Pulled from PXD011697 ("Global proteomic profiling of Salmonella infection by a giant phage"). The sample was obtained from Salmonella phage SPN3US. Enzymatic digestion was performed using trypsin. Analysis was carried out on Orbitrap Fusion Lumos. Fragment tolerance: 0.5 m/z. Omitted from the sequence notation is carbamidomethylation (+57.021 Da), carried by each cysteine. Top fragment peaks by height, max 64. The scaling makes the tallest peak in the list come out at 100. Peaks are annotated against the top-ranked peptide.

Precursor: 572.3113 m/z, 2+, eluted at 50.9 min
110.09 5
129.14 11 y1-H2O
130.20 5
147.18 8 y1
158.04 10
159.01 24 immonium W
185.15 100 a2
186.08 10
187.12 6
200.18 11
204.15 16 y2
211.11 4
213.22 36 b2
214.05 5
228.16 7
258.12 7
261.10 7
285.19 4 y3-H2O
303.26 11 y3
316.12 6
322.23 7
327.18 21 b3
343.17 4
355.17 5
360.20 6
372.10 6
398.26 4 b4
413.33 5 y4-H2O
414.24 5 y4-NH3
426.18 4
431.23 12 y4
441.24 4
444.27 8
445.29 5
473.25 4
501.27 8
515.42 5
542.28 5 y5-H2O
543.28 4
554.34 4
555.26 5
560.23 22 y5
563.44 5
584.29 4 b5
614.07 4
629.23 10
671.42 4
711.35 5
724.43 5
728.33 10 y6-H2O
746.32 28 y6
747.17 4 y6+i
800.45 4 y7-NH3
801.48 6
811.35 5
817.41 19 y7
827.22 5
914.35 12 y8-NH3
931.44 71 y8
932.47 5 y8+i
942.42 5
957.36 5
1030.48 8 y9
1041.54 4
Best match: LVNAWEQVGK
Confidence: 0.99
Modifications: none; Chemical formula: C52H82N14O15; Theoretical neutral mass: 1142.6084 Da; Mass error: -0.3 ppm; Bond coverage: 9 of 9; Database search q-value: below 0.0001; Protein match: Uncharacterized protein (SPN3US_0078, G5DEH1); Precursor neutral mass: 1142.608 Da; Residues the ladder does not order: none